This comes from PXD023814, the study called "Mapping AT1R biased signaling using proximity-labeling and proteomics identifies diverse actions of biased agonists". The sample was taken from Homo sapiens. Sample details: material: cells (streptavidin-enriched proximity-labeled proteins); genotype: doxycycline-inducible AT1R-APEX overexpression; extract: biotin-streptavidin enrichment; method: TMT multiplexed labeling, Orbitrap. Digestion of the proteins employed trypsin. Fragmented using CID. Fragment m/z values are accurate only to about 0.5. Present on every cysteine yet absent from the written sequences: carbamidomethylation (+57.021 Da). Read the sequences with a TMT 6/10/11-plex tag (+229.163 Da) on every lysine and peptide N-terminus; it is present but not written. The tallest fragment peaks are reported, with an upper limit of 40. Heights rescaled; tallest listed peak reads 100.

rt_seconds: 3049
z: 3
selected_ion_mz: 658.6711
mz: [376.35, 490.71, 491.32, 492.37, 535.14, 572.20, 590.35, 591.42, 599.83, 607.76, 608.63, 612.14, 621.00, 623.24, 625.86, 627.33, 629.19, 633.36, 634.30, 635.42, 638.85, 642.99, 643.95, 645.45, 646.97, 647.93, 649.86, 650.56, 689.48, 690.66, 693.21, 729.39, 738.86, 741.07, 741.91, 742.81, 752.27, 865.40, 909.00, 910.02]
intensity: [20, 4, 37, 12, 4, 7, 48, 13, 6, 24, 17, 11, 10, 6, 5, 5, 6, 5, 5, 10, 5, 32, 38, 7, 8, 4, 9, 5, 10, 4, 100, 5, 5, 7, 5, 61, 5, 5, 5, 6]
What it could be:
#1 M[Oxidation]EAEDYVMAVVDK (0.45)
#2 MEAEDYVM[Oxidation]AVVDK (0.40)
Too few site-determining ions to place the modification firmly.
From protein: Microtubule-associated protein 1B (MAP1B, P46821)
Location: 1039-1051
Organism: Homo sapiens
Assigned peaks under the best match:
m/z 376.35: y1
m/z 491.32: y2
m/z 492.37: y2 iso1
m/z 590.35: y3
m/z 591.42: y3 iso1
m/z 607.76: b8^2
m/z 642.99: b9^2
m/z 689.48: y4
m/z 690.66: y4 iso1
m/z 693.21: b10^2
m/z 742.81: b11^2